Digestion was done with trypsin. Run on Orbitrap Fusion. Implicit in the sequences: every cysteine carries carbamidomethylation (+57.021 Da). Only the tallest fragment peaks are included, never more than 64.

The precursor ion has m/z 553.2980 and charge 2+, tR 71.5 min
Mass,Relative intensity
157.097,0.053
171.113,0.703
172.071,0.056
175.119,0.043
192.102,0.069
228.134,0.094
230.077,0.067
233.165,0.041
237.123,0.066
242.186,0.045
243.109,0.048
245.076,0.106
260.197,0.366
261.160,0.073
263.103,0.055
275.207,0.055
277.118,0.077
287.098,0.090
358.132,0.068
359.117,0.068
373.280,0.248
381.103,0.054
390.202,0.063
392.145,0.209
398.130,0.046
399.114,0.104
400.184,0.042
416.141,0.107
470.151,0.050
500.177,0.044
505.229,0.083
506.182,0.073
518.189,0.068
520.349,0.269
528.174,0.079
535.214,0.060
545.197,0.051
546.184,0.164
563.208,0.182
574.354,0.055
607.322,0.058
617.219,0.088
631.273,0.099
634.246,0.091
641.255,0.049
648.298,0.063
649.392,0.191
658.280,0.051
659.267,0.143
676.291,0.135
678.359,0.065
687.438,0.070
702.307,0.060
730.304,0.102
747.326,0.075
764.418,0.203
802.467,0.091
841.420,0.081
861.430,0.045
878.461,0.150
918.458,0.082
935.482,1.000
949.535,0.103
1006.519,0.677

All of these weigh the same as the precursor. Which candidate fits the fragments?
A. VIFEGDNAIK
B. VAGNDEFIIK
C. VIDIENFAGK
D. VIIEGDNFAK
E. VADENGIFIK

Option B. Matches (b and y ions) = 2 for A, 10 for B, 1 for C, 1 for D and 5 for E.

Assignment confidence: 99%
Assignments: 260.20 is y2 | 373.28 is y3 | 520.35 is y4 | 649.39 is y5 | 764.42 is y6 | 878.46 is y7 | 935.48 is y8 | 1006.52 is y9 | 171.11 is b2 | 228.13 is b3 | 242.19 is y2-H2O | 861.43 is y7-NH3 | 918.46 is y8-NH3 | 172.07 is int GN | 230.08 is int ND | 233.17 is int FI-CO | 243.11 is int AGN | 245.08 is int DE | 261.16 is int FI | 277.12 is int EF | 287.10 is int GND | 359.12 is int NDE | 390.20 is int EFI | 392.15 is int DEF | 416.14 is int GNDE | 505.23 is int DEFI
Likely interfering peptide: GVFDIEAVKK (2+, m/z 553.32): 157.10 is b2 | 275.21 is y2 | 574.35 is y5 | 687.44 is y6 | 802.47 is y7 | 949.54 is y8